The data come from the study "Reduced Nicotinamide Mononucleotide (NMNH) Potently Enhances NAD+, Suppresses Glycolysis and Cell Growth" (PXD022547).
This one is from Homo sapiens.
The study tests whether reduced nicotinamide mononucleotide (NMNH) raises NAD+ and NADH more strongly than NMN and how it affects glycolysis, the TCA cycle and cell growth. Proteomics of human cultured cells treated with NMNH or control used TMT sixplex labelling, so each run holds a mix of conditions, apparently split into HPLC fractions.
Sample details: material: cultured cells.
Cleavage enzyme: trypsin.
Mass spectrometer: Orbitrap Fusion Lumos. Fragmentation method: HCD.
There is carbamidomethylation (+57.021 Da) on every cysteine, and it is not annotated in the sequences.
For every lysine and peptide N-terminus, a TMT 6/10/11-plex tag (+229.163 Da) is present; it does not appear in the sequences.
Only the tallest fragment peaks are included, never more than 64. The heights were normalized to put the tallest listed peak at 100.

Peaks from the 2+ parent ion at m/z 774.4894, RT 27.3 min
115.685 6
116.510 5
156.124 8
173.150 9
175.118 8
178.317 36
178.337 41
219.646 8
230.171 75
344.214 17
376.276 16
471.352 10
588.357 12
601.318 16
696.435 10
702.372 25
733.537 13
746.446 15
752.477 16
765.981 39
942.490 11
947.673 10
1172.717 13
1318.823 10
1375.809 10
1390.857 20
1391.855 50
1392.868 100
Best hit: NQETIKK
Match confidence: confident
Next best: none in contention
Formula: C60[13C]12H125N14[15N]3O19; Theoretical neutral mass: 1546.9651 Da; Precursor error: -0.6 ppm; Bonds covered: 5 of 6; Source protein: ATP-dependent RNA helicase DDX50 (DDX50, Q9BQ39); Location: 202-208; Precursor neutral mass: 1546.964 Da; Order not fixed by the main ion series: Q2-E3
Peaks accounted for: 376.276 [y1]; 733.537 [y2]; 947.673 [y4]; 344.214 [b1]; 601.318 [b3]; 702.372 [b4]; 1172.717 [b6]; 765.981 [precursor-NH3^2]; 230.171 [cleaved tag]